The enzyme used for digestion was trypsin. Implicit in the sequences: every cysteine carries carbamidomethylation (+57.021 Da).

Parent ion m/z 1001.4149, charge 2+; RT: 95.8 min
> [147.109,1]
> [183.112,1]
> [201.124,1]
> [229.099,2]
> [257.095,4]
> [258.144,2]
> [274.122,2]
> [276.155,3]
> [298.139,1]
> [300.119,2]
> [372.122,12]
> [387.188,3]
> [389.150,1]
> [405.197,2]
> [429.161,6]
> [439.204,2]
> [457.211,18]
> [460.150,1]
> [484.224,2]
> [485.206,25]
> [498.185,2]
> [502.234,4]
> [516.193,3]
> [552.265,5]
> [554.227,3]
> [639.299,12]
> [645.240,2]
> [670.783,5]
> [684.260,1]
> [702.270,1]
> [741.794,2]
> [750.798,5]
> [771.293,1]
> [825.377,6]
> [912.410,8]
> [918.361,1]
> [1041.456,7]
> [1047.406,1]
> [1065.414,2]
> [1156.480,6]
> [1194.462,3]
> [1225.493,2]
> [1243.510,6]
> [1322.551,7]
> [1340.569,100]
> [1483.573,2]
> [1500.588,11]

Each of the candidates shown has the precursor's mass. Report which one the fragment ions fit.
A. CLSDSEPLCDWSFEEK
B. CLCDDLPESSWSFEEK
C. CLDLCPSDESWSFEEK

C
Match counts for b and y ions: 6 for A, 7 for B and 16 for C.

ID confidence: 99%
Peak labels: 276.155 is y2; 405.197 is y3; 552.265 is y4; 639.299 is y5; 825.377 is y6; 912.410 is y7; 1041.456 is y8; 1156.480 is y9; 1243.510 is y10; 1340.569 is y11; 670.783 is y11++; 1500.588 is y12; 750.798 is y12++; 274.122 is b2; 389.150 is b3; 502.234 is b4; 258.144 is y2-H2O; 387.188 is y3-H2O; 1225.493 is y10-H2O; 1322.551 is y11-H2O; 1483.573 is y12-NH3; 741.794 is y12-H2O++; 484.224 is b4-H2O; 300.119 is PSD internal; 429.161 is PSDE internal; 460.150 is CPSD internal; 516.193 is PSDES internal; 702.270 is PSDESW internal